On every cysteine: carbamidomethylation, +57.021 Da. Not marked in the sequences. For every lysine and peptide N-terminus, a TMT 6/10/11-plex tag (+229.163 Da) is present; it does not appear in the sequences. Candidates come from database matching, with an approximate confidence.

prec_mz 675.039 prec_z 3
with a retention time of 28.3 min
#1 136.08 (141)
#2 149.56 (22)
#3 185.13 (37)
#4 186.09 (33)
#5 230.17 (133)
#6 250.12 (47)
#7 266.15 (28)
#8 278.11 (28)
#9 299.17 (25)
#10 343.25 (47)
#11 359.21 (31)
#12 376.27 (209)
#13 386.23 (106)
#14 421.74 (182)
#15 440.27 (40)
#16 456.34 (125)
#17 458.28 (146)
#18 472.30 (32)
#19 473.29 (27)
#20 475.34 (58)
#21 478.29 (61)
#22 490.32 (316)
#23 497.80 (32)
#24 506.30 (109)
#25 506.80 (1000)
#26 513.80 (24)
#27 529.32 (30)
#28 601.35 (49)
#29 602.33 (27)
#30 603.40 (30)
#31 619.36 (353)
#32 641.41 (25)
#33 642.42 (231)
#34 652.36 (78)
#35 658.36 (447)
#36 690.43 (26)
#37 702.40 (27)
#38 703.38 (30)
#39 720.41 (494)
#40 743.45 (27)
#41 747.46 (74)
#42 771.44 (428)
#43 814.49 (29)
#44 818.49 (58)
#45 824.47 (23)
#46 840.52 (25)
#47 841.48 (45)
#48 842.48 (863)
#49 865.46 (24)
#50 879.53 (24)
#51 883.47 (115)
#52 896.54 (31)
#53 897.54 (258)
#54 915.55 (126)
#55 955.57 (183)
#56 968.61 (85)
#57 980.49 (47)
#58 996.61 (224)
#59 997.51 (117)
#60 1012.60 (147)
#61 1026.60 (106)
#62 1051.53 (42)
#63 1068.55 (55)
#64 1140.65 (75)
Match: ELGELALANYTENK (confident, 99%)
Modified residues: only the fixed ones
Chemical formula: C84[13C]8H149N19[15N]2O29
Bonds covered: 13 of 13
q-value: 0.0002
Protein match: aldehyde dehydrogenase (NAD(+)) (CTHT_0006570, G0RYG1)
Protein positions: 566-579
Organism: Chaetomium thermophilum
Stretches of unproven order: none
Peaks accounted for: 136.08: imm Y; 185.13: int LA; 186.09: int AN; 230.17: tag ion; 250.12: int NY-CO; 278.11: int NY; 299.17: int LAN; 359.21: b1; 376.27: y1; 472.30: b2; 473.29: y2-NH3; 490.32: y2; 529.32: b3; 601.35: y3-H2O; 602.33: y3-NH3; 619.36: y3; 658.36: b4; 702.40: y4-H2O; 703.38: y4-NH3; 720.41: y4; 743.45: a5; 771.44: b5; 814.49: a6; 824.47: b6-H2O; 842.48: b6; 865.46: y5-H2O; 883.47: y5; 955.57: b7; 980.49: y6-NH3; 997.51: y6; 1026.60: b8; 1051.53: y7-NH3; 1068.55: y7; 1140.65: b9

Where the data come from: The material is from Thermochaetoides thermophila. Recorded for this sample: strain: CGMCC 3.17990; material: mycelium; medium: CCM medium; time: 3 days growth; temperature: 30, 50 and 55 °C mixed in one TMT set; fraction: 15. Cleavage enzyme: trypsin. MS/MS on Q Exactive Plus, fragmentation by HCD.